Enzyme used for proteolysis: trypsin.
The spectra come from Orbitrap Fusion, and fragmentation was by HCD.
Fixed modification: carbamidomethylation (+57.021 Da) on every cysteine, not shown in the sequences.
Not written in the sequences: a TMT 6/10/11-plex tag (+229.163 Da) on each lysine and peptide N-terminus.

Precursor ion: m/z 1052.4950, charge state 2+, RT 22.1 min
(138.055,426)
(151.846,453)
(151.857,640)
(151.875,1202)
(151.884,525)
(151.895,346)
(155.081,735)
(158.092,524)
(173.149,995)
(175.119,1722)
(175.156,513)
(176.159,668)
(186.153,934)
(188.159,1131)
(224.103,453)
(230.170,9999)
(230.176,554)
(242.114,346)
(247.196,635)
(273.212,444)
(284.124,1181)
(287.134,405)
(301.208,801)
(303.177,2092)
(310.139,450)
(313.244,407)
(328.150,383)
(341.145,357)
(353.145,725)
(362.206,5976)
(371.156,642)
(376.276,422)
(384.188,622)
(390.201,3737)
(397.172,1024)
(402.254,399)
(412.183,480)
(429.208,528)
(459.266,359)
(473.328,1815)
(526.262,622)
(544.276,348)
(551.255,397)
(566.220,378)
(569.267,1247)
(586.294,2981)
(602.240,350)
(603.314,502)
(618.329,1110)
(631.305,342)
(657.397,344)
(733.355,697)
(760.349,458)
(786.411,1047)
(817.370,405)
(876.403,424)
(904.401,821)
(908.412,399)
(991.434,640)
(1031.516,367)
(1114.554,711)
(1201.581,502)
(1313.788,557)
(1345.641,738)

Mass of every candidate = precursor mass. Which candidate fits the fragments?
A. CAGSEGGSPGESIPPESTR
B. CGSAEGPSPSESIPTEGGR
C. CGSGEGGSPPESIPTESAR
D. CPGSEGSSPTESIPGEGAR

Answer D: CPGSEGSSPTESIPGEGAR.

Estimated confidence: 99%
Peak labels: 175.119 [y1], 303.177 [y3], 586.294 [y6], 786.411 [y8], 390.201 [b1], 544.276 [b3], 631.305 [b4], 760.349 [b5], 817.370 [b6], 904.401 [b7], 991.434 [b8], 158.092 [y1-NH3], 569.267 [y6-NH3], 526.262 [b3-H2O], 362.206 [a1], 603.314 [a4], 876.403 [a7], 224.103 [int PGS-H2O], 242.114 [int PGS], 284.124 [int PGE], 310.139 [int PTE-H2O], 328.150 [int PTE], 341.145 [int PGEG], 371.156 [int PGSE], 412.183 [int PGEGA], 230.170 [intact tag]